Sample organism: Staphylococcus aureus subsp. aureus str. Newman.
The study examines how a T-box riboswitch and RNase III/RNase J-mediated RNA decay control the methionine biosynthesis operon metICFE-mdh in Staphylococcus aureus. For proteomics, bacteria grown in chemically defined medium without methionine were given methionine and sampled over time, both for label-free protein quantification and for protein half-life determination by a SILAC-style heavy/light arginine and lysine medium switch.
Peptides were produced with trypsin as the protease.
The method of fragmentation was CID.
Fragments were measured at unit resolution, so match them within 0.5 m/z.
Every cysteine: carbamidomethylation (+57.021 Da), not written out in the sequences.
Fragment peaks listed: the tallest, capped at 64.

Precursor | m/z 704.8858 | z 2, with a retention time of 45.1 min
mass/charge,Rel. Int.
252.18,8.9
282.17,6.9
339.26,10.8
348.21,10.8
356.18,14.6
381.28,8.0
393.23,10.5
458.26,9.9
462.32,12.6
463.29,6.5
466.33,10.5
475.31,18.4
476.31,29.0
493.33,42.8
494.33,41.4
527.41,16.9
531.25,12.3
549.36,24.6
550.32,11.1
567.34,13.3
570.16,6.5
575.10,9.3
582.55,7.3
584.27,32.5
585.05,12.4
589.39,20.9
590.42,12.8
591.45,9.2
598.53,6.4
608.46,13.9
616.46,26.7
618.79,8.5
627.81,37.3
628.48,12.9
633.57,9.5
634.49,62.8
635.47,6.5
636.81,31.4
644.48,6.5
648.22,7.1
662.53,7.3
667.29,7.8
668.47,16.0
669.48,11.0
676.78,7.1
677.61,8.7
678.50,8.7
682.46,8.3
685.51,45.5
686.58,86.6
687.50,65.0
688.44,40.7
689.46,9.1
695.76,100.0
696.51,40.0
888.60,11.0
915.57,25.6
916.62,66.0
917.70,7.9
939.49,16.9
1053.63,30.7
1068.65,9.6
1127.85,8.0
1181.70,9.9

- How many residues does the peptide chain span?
  Its length is 12 residues.

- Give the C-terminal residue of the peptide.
  Lysine, symbol K.

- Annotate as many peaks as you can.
  282.17: b2
339.26: y3-NH3
356.18: y3
381.28: b3
458.26: y8++
466.33: a4
475.31: y4-H2O
476.31: b4-H2O or y4-NH3
493.33: y4
527.41: b9++
584.27: b10++
589.39: y5-NH3
591.45: b5
627.81: b11++
695.76: p-H2O++
888.60: a8
915.57: y8
916.62: b8
917.70: b8 isotope
1053.63: b9

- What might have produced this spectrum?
  R(+10)DVLPDPIHNSK(+8) [99%]